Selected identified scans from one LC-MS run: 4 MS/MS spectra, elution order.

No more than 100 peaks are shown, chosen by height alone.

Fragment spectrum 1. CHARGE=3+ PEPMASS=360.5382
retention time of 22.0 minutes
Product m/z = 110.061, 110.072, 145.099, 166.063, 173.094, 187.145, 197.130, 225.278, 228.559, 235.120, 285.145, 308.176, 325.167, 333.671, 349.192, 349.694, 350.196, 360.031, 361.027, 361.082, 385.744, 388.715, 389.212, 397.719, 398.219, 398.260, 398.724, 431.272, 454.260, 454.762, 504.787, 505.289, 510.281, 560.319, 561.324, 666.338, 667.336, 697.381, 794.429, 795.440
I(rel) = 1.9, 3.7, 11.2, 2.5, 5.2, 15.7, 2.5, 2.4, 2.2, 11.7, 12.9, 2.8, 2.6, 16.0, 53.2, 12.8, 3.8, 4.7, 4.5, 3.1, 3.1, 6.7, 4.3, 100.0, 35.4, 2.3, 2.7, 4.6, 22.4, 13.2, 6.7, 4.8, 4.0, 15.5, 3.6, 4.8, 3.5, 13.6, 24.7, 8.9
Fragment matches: 431.272 -> y3 +QRK, 560.319 -> y4 +E, 697.381 -> y5 +H, 349.192 -> y5 2+, 794.429 -> y6 +P, 397.719 -> y6 2+, 454.260 -> y7 2+ +L, 504.787 -> y8 2+ +T, 173.094 -> b2 +AT, 325.167 -> b6 2+, 388.715 -> y6-H2O 2+, 145.099 -> a2, 235.120 -> PH internal, 110.072 -> H immonium, 349.694 -> y5 2+ 13C, 350.196 -> y5 2+ 13C2, 389.212 -> y6-H2O 2+ 13C, 398.219 -> y6 2+ 13C, 398.724 -> y6 2+ 13C2, 454.762 -> y7 2+ 13C, 505.289 -> y8 2+ 13C, 561.324 -> y4 13C
Putative peptide: ATLPHEQRK - very strong, 99%

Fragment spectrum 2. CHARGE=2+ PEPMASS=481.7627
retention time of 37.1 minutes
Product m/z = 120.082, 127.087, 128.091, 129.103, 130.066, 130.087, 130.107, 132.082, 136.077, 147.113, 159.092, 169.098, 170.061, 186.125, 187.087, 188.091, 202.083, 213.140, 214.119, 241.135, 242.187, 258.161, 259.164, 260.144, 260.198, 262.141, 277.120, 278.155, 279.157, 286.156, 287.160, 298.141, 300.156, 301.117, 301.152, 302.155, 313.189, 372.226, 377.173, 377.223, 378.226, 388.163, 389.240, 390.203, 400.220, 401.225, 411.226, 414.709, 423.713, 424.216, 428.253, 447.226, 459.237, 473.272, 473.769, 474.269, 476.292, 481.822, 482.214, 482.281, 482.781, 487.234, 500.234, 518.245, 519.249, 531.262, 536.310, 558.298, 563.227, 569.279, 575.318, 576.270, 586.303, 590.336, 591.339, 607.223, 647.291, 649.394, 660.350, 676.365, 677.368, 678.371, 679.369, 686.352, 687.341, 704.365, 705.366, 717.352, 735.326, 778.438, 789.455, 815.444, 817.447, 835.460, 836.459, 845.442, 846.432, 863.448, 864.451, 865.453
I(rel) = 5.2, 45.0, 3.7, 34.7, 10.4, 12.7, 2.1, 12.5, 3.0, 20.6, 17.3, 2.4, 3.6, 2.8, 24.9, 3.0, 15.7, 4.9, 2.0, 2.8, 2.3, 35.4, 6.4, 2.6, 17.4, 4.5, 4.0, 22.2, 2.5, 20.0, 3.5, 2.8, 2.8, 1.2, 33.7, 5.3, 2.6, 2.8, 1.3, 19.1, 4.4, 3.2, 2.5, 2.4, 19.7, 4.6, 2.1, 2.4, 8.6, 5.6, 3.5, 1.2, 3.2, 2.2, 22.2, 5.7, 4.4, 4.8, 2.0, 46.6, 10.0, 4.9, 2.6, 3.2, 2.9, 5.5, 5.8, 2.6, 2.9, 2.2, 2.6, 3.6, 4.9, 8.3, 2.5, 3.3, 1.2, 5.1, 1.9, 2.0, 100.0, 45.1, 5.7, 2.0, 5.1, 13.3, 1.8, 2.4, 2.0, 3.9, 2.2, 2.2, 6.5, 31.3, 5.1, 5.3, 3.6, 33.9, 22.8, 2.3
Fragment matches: 147.113 -> y1 +K, 278.155 -> y2 +M, 377.223 -> y3 +V, 476.292 -> y4 +V, 590.336 -> y5 +N, 677.368 -> y6 +S, 863.448 -> y7 +W, 286.156 -> b2 +VW, 487.234 -> b4 +SN, 586.303 -> b5 +V, 129.103 -> y1-H2O, 130.087 -> y1-NH3, 260.144 -> y2-H2O, 845.442 -> y7-H2O, 423.713 -> y7-NH3 2+, 569.279 -> b5-NH3, 258.161 -> a2, 459.237 -> a4, 186.125 -> NV-CO internal, 202.083 -> SN internal, 214.119 -> NV internal, 301.152 -> SNV internal, 313.189 -> NVV internal, 388.163 -> WSN internal, 400.220 -> SNVV internal, 159.092 -> W immonium, 130.107 -> y1-H2O 13C, 259.164 -> a2 13C, 279.157 -> y2 13C, 287.160 -> b2 13C, 302.155 -> SNV internal 13C, 378.226 -> y3 13C, 401.225 -> SNVV internal 13C, 424.216 -> y7-NH3 2+ 13C, 591.339 -> y5 13C, 678.371 -> y6 13C, 679.369 -> y6 13C2, 864.451 -> y7 13C, 865.453 -> y7 13C2
Putative peptide: VWSNVVMK - very strong, 99%

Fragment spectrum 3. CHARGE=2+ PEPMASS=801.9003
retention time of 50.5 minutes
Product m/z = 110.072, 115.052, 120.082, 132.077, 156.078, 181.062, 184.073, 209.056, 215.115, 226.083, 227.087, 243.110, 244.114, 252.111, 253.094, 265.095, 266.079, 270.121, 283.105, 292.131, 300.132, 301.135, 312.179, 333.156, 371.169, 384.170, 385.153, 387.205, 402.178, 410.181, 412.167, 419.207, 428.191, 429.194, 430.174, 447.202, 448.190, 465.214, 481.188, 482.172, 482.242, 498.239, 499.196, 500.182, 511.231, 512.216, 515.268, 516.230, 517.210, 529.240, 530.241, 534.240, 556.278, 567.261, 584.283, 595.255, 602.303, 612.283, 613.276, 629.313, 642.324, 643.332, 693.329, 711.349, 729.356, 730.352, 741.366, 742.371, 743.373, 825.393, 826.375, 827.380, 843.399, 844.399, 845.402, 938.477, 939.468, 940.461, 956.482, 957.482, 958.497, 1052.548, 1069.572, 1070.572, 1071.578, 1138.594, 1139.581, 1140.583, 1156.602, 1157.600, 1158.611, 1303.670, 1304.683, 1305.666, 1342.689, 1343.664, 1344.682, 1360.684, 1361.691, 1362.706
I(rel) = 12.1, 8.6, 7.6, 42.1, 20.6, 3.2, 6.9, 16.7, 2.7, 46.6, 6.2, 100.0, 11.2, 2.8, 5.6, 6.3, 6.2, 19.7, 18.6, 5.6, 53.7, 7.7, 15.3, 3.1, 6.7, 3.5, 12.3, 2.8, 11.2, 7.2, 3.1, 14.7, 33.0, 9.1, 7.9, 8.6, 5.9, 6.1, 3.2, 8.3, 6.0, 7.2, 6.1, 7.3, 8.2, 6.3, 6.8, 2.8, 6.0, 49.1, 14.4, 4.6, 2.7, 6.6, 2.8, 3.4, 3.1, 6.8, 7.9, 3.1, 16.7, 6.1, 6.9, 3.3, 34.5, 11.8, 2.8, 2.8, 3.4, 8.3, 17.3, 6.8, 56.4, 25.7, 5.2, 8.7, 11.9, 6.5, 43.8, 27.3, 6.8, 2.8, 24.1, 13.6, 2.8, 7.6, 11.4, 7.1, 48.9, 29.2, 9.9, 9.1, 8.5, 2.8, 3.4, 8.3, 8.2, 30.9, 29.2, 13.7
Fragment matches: 156.078 -> y1 +H, 270.121 -> y2 +N, 371.169 -> y3 +T, 428.191 -> y4 +G, 529.240 -> y5 +T, 642.324 -> y6 +L, 729.356 -> y7 +S, 843.399 -> y8 +N, 956.482 -> y9 +L, 1069.572 -> y10 +L, 1156.602 -> y11 +S, 1303.670 -> y12 +F, 1360.684 -> y13 +G, 243.110 -> b2 +NQ, 300.132 -> b3 +G, 447.202 -> b4 +F, 252.111 -> y2-H2O, 253.094 -> y2-NH3, 410.181 -> y4-H2O, 511.231 -> y5-H2O, 512.216 -> y5-NH3, 711.349 -> y7-H2O, 825.393 -> y8-H2O, 826.375 -> y8-NH3, 938.477 -> y9-H2O, 1052.548 -> y10-NH3, 1138.594 -> y11-H2O, 1139.581 -> y11-NH3, 1342.689 -> y13-H2O, 1343.664 -> y13-NH3, 226.083 -> b2-NH3, 283.105 -> b3-NH3, 430.174 -> b4-NH3, 517.210 -> b5-NH3, 629.313 -> b6-H2O, 743.373 -> b7-NH3, 215.115 -> a2, 419.207 -> a4, 292.131 -> GFS internal, 333.156 -> QGF internal, 110.072 -> H immonium, 120.082 -> F immonium, 227.087 -> b2-NH3 13C, 244.114 -> b2 13C, 301.135 -> b3 13C, 429.194 -> y4 13C, 530.241 -> y5 13C, 643.332 -> y6 13C, 827.380 -> y8-NH3 13C, 844.399 -> y8 13C, 845.402 -> y8 13C2, 957.482 -> y9 13C, 1070.572 -> y10 13C, 1071.578 -> y10 13C2, 1140.583 -> y11-NH3 13C, 1157.600 -> y11 13C, 1158.611 -> y11 13C2, 1304.683 -> y12 13C, 1361.691 -> y13 13C, 1362.706 -> y13 13C2
Putative peptide: NQGFSLLNSLTGTNH - very strong, 99%

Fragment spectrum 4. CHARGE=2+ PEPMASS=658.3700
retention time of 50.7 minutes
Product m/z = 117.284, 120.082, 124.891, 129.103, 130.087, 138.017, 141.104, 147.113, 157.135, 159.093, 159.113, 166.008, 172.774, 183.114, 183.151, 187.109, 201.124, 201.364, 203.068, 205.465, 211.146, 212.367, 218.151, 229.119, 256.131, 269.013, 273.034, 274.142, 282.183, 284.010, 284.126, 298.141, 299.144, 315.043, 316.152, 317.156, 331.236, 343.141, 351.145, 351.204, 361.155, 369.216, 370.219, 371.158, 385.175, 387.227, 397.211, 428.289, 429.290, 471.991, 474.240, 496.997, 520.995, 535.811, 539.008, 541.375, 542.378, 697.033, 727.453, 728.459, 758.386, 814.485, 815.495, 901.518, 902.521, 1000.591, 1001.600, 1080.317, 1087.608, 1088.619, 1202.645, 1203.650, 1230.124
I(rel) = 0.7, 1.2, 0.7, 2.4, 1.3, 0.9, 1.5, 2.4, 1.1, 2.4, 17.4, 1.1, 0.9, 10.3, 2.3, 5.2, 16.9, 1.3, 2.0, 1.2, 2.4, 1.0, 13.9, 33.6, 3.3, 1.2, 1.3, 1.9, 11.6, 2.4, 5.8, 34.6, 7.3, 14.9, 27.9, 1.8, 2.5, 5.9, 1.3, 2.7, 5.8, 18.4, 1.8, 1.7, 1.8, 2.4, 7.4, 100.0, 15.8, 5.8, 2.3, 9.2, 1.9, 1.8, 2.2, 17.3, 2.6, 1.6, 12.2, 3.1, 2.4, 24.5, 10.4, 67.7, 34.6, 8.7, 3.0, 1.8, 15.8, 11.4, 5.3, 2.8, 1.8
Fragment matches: 147.113 -> y1 +K, 218.151 -> y2 +A, 331.236 -> y3 +L, 428.289 -> y4 +P, 541.375 -> y5 +L, 727.453 -> y6 +W, 814.485 -> y7 +S, 901.518 -> y8 +S, 1000.591 -> y9 +V, 1202.645 -> y11 +DS, 229.119 -> b2 +LD, 316.152 -> b3 +S, 129.103 -> y1-H2O, 130.087 -> y1-NH3, 298.141 -> b3-H2O, 397.211 -> b4-H2O, 201.124 -> a2, 159.113 -> SV-CO internal, 183.151 -> LP-CO internal, 187.109 -> SV internal, 203.068 -> DS internal, 211.146 -> LP internal, 256.131 -> SVS-H2O internal, 274.142 -> SVS internal, 282.183 -> PLA internal, 343.141 -> SSW-H2O internal, 361.155 -> SSW internal, 474.240 -> SSWL internal, 159.093 -> W immonium, 299.144 -> b3-H2O 13C, 317.156 -> b3 13C, 429.290 -> y4 13C, 542.378 -> y5 13C, 728.459 -> y6 13C, 815.495 -> y7 13C, 902.521 -> y8 13C, 1001.600 -> y9 13C, 1203.650 -> y11 13C
Putative peptide: LDSVSSWLPLAK - very strong, 99%

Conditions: Sample source (organism): Homo sapiens. Fragmented using HCD.